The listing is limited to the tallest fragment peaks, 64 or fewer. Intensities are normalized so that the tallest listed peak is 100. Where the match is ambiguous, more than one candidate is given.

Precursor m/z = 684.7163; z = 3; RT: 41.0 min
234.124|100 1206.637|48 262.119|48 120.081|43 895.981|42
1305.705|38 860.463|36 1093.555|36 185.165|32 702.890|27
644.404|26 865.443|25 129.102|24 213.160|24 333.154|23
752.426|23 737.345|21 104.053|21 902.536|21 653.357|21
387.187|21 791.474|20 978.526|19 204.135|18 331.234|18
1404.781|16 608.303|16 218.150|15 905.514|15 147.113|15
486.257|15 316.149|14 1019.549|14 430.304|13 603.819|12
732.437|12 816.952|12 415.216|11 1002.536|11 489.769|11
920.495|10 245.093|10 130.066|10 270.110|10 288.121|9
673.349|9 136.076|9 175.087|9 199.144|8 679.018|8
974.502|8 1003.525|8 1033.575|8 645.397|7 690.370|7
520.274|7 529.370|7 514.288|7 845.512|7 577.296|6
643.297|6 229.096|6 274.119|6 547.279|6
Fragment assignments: 147.113 y1 +K, 218.150 y2 +A, 331.234 y3 +L, 430.304 y4 +V, 529.370 y5 +V, 644.404 y6 +D, 791.474 y7 +F, 905.514 y8 +N, 1019.549 y9 +N, 920.495 y16²⁺, 213.160 b2 +IV, 732.437 b6, 845.512 b7 +L, 902.536 b8 +G, 1033.575 b9 +M, 129.102 y1-H2O, 1002.536 y9-NH3, 185.165 a2, 520.274 int LKDY, 104.053 immonium M, 120.081 immonium F, 136.076 immonium Y
Interpretation: IVLKDYLGMNNFDVVLAK
ID confidence: 99%
Mods: none
Elemental formula: C95H154N22O26S
Theoretical neutral mass: 2051.1125 Da
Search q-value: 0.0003
Organism: Cellulophaga lytica
Precursor neutral mass: 2051.127 Da
Peptide ends: one end was not made by the enzyme
Order not fixed by the main ion series: I1-V2, L3-Y6

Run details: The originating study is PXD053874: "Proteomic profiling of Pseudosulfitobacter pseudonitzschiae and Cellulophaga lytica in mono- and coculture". Species listed for the study: Cellulophaga lytica and Pseudosulfitobacter pseudonitzschiae. Protein digestion was performed with trypsin. Data were collected with HCD fragmentation on Orbitrap Exploris 480.